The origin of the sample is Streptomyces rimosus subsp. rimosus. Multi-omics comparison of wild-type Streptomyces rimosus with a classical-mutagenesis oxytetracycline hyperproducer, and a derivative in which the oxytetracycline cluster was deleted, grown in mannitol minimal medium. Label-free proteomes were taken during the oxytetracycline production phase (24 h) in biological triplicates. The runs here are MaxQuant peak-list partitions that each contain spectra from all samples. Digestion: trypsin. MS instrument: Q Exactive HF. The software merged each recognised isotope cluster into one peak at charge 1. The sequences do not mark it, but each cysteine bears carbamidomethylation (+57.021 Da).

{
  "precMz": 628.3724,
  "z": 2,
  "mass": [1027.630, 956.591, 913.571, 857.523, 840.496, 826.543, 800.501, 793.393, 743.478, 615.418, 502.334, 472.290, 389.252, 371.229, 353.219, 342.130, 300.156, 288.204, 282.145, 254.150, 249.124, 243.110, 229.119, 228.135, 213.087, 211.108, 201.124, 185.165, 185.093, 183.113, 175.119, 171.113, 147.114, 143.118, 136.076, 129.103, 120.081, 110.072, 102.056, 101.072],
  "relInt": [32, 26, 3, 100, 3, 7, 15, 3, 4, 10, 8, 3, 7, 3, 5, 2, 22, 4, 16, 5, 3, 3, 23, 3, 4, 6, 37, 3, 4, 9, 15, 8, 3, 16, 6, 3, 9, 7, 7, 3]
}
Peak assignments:
m/z 175.119: y1 +R
m/z 288.204: y2 +L
m/z 389.252: y3 +T
m/z 502.334: y4 +L
m/z 615.418: y5 +L
m/z 743.478: y6 +Q
m/z 800.501: y7 +G
m/z 857.523: y8 +G
m/z 956.591: y9 +V
m/z 1027.630: y10 +A
m/z 229.119: b2 +EV
m/z 300.156: b3 +A
m/z 840.496: y8-NH3
m/z 211.108: b2-H2O
m/z 282.145: b3-H2O
m/z 102.056: a1
m/z 201.124: a2
m/z 143.118: int VA-CO
m/z 171.113: int VA
m/z 228.135: int AVG
m/z 243.110: int GGQ
m/z 101.072: immonium Q
Peptide matches:
1) EVAVGGQLLTLR | 99%
PTMs: none; Molecular formula: C55H98N16O17; Calculated mass: 1254.7296 Da; Backbone bonds with an ion: 10 of 11; Species: Streptomyces rimosus